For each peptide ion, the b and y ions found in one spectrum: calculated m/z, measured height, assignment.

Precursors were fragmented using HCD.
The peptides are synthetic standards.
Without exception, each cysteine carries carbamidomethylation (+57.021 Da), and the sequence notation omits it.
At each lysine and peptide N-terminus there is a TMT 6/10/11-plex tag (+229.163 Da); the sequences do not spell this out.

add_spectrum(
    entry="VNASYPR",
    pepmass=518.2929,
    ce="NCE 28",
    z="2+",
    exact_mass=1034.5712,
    peakList=[(861.47, 70, "b6"), (764.41, 1000, "b5"), (707.35, 512, "y6"), (601.35, 477, "b4"), (593.30, 93, "y5"), (522.27, 93, "y4"), (514.32, 116, "b3"), (443.28, 105, "b2"), (435.24, 81, "y3"), (329.24, 395, "b1"), (272.17, 209, "y2"), (175.12, 314, "y1")]
)

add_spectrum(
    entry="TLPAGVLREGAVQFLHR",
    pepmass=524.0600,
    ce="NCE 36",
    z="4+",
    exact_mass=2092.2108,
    peakList=[(1294.77, 10, "b11"), (1056.56, 10, "y9"), (891.53, 40, "b15++"), (834.99, 70, "b14++"), (825.47, 30, "y15++"), (799.46, 20, "y6"), (776.94, 120, "y14++"), (761.45, 330, "b13++"), (741.42, 170, "y13++"), (712.91, 30, "y12++"), (700.39, 210, "y5"), (697.42, 540, "b12++"), (669.41, 120, "b5"), (663.38, 80, "y11++"), (647.89, 1000, "b11++"), (640.37, 10, "b16+++"), (612.37, 230, "b10++"), (583.86, 20, "b9++"), (572.33, 510, "y4"), (519.34, 20, "b8++"), (444.30, 450, "b2"), (425.26, 260, "y3"), (350.70, 20, "y5++"), (331.22, 120, "b1"), (312.18, 210, "y2"), (286.67, 30, "y4++"), (213.13, 30, "y3++"), (175.12, 290, "y1"), (156.59, 40, "y2++")]
)

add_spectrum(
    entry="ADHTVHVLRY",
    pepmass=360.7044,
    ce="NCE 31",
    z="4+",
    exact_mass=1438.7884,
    peakList=[(887.51, 20, "y7"), (786.46, 30, "y6"), (753.41, 200, "b5"), (687.39, 210, "y5"), (654.34, 200, "b4"), (553.29, 190, "b3"), (550.33, 640, "y4"), (451.27, 1000, "y3"), (445.74, 50, "b6++"), (444.26, 10, "y7++"), (416.23, 860, "b2"), (393.73, 10, "y6++"), (377.21, 30, "b5++"), (368.21, 60, "b8+++"), (344.20, 250, "y5++"), (342.19, 10, "y8+++"), (338.18, 220, "y2"), (327.67, 230, "b4++"), (301.21, 140, "b1"), (297.49, 10, "b6+++"), (277.15, 260, "b3++")]
)

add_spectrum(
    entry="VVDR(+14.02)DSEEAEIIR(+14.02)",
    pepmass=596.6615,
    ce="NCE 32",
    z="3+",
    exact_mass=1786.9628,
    peakList=[(1486.76, 20, "b11"), (1373.67, 50, "b10"), (1173.59, 20, "b8"), (1075.53, 150, "y9"), (1044.55, 20, "b7"), (960.50, 280, "y8"), (915.51, 20, "b6"), (873.47, 70, "y7"), (800.42, 40, "b12++"), (744.43, 250, "y6"), (743.88, 140, "b11++"), (713.45, 20, "b4"), (687.34, 420, "b10++"), (623.33, 110, "y10++"), (622.82, 200, "b9++"), (615.38, 280, "y5"), (587.30, 380, "b8++"), (544.35, 150, "y4"), (522.78, 240, "b7++"), (458.26, 80, "b6++"), (437.24, 10, "y7++"), (415.30, 170, "y3"), (414.74, 1000, "b5++"), (357.23, 730, "b4++"), (302.22, 90, "y2"), (189.13, 280, "y1")]
)

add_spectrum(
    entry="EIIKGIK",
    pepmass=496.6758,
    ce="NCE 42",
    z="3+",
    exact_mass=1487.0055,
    peakList=[(1016.72, 10, "y5"), (942.64, 10, "b4"), (903.64, 50, "y4"), (585.38, 270, "b3"), (565.41, 250, "y6++"), (556.88, 100, "b6++"), (546.38, 590, "y3"), (508.87, 260, "y5++"), (500.33, 180, "b5++"), (489.36, 130, "y2"), (472.30, 530, "b2"), (471.82, 120, "b4++"), (452.32, 200, "y4++"), (376.28, 710, "y1"), (359.21, 1000, "b1")]
)

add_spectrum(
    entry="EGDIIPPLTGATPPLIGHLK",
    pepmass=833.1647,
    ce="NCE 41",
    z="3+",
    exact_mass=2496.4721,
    peakList=[(1204.76, 10, "y9"), (1103.71, 190, "y8"), (1064.62, 20, "b8"), (1006.66, 170, "y7"), (909.61, 60, "y6"), (854.48, 30, "b6"), (796.52, 150, "y5"), (757.43, 1000, "b5"), (683.44, 360, "y4"), (644.35, 780, "b4"), (626.42, 170, "y3"), (552.36, 260, "y8++"), (531.26, 830, "b3"), (503.83, 110, "y7++"), (489.36, 310, "y2"), (455.31, 20, "y6++"), (416.23, 20, "b2"), (398.77, 40, "y5++"), (376.28, 370, "y1"), (359.21, 40, "b1"), (342.22, 50, "y4++"), (313.71, 70, "y3++")]
)

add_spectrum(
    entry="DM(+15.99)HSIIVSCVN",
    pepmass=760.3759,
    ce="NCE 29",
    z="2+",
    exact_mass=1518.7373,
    peakList=[(1128.59, 30, "b8"), (1041.56, 160, "b7"), (942.49, 200, "b6"), (829.41, 200, "b5"), (694.35, 80, "b10++"), (644.82, 50, "b9++"), (629.29, 60, "b3"), (564.80, 150, "b8++"), (521.28, 460, "b7++"), (492.23, 20, "b2"), (479.19, 50, "y4"), (471.75, 1000, "b6++"), (415.21, 760, "b5++"), (392.16, 60, "y3"), (345.20, 240, "b1"), (232.13, 70, "y2"), (133.06, 110, "y1")]
)

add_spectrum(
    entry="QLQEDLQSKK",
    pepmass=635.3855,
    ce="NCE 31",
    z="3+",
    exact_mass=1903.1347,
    peakList=[(1305.78, 10, "y7"), (1171.62, 10, "b8"), (1084.58, 30, "b7"), (1061.71, 20, "y5"), (956.53, 60, "b6"), (843.44, 500, "b5"), (820.57, 60, "y3"), (773.96, 350, "y9++"), (764.94, 90, "b9++"), (733.53, 20, "y2"), (728.41, 70, "b4"), (717.42, 140, "y8++"), (653.39, 80, "y7++"), (599.37, 110, "b3"), (588.87, 130, "y6++"), (531.36, 1000, "y5++"), (474.82, 70, "y4++"), (471.31, 90, "b2"), (410.79, 80, "y3++"), (376.28, 110, "y1"), (367.27, 20, "y2++"), (358.23, 190, "b1")]
)

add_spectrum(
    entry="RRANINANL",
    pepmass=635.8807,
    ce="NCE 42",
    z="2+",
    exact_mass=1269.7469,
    peakList=[(1025.62, 60, "b7"), (954.58, 80, "b6"), (885.49, 120, "y8"), (727.45, 80, "b4"), (570.33, 500, "b8++"), (542.37, 100, "b2"), (513.31, 520, "b7++"), (477.79, 1000, "b6++"), (420.77, 320, "b5++"), (386.27, 320, "b1"), (364.23, 520, "b4++"), (246.14, 260, "y2"), (132.10, 80, "y1")]
)

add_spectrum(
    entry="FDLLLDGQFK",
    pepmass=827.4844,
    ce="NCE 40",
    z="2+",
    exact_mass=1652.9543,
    peakList=[(1278.69, 50, "b9"), (1277.73, 50, "y9"), (1162.70, 60, "y8"), (1131.62, 80, "b8"), (1049.62, 90, "y7"), (1003.57, 60, "b7"), (946.54, 340, "b6"), (936.54, 150, "y6"), (831.52, 120, "b5"), (823.45, 170, "y5"), (718.43, 340, "b4"), (708.42, 490, "y4"), (651.40, 30, "y3"), (605.35, 430, "b3"), (523.34, 180, "y2"), (492.27, 1000, "b2"), (377.24, 150, "b1"), (376.28, 400, "y1")]
)

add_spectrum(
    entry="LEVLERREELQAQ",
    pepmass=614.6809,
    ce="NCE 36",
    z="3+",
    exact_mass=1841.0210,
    peakList=[(813.49, 430, "b5"), (812.96, 180, "b11++"), (750.39, 80, "y12++"), (748.94, 230, "b10++"), (692.39, 210, "b9++"), (685.87, 240, "y11++"), (627.87, 120, "b8++"), (571.37, 540, "b3"), (563.35, 150, "b7++"), (515.28, 510, "y8++"), (472.30, 320, "b2"), (343.25, 130, "b1"), (218.11, 390, "y2"), (147.08, 1000, "y1")]
)